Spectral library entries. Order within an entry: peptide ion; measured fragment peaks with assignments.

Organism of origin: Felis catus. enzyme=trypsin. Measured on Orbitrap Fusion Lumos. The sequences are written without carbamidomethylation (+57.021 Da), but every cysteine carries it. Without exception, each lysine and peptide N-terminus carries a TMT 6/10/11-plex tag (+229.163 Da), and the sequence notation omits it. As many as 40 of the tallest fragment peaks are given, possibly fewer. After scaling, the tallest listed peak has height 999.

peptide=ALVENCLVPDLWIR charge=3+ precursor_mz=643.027
(104.052, 76)
(110.071, 156)
(120.080, 228)
(133.042, 130) C(cam) immonium
(136.075, 161)
(159.091, 79) W immonium
(175.118, 159) y1
(178.237, 153)
(213.086, 82) int PD
(226.082, 92)
(230.170, 288) intact tag
(301.207, 89) b1
(326.171, 133) int PDL
(376.275, 398)
(378.726, 91)
(400.226, 115) y6++
(413.237, 167)
(414.291, 167) b2
(458.740, 210)
(473.329, 99)
(474.283, 85) y3
(489.359, 155)
(512.849, 475)
(513.357, 413) b3
(530.274, 75)
(587.366, 446) y4
(702.394, 126) y5
(716.460, 90)
(756.444, 280) b5
(799.446, 999) y6
(822.452, 93)
(825.466, 310)
(843.549, 79)
(878.442, 79)
(888.485, 155) a6
(898.513, 245) y7
(916.475, 344) b6
(1011.592, 102) y8
(1024.687, 80)
(1029.560, 139) b7
How sure: 99%

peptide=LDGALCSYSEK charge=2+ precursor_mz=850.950
(110.071, 323)
(133.042, 121) C(cam) immonium
(178.239, 144)
(219.096, 90)
(230.169, 999) intact tag
(315.258, 219) a1
(343.253, 220) b1
(376.275, 590) y1
(458.280, 771) b2
(505.317, 140) y2
(509.297, 203)
(509.799, 206)
(515.301, 147) b3
(558.342, 188) a4
(560.396, 149)
(586.337, 323) b4
(592.349, 289) y3
(671.426, 115) a5
(693.448, 232)
(699.421, 307) b5
(755.412, 236) y4
(803.905, 117)
(841.942, 321) precursor-H2O++
(842.442, 424) y5
(859.452, 192) b6
(945.974, 121)
(946.477, 397) b7
(1002.474, 340) y6
(1109.544, 170) b8
(1115.556, 256) y7
(1186.593, 102) y8
(1196.575, 104) b9
(1243.614, 511) y9
(1325.620, 217) b10
(1343.626, 101)
(1358.640, 231) y10
(1471.722, 199)
(1542.762, 298)
(1543.759, 381)
(1545.768, 541)
How sure: 99%

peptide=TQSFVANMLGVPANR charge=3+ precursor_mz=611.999
(102.055, 139)
(104.052, 217) M immonium
(110.071, 355)
(120.080, 579) F immonium
(136.075, 222)
(159.091, 119)
(169.096, 140) int PA
(175.118, 340) y1
(183.149, 120)
(186.087, 127) int AN
(201.122, 132)
(230.169, 794) intact tag
(248.180, 177)
(338.186, 118)
(347.191, 141)
(376.275, 606)
(396.725, 214)
(440.225, 304) y4-NH3
(457.251, 966) y4
(471.275, 161)
(499.271, 458)
(528.297, 170) b3-H2O
(529.852, 164)
(546.307, 422) b3
(554.785, 220)
(556.319, 159) y5
(572.322, 138)
(584.362, 253)
(642.398, 144)
(665.383, 193) a4
(675.365, 117) b4-H2O
(693.375, 999) b4
(715.394, 165)
(726.424, 793) y7
(792.443, 593) b5
(807.461, 116)
(857.459, 144) y8
(863.478, 458) b6
(977.522, 907) b7
(1108.568, 149) b8
How sure: 99%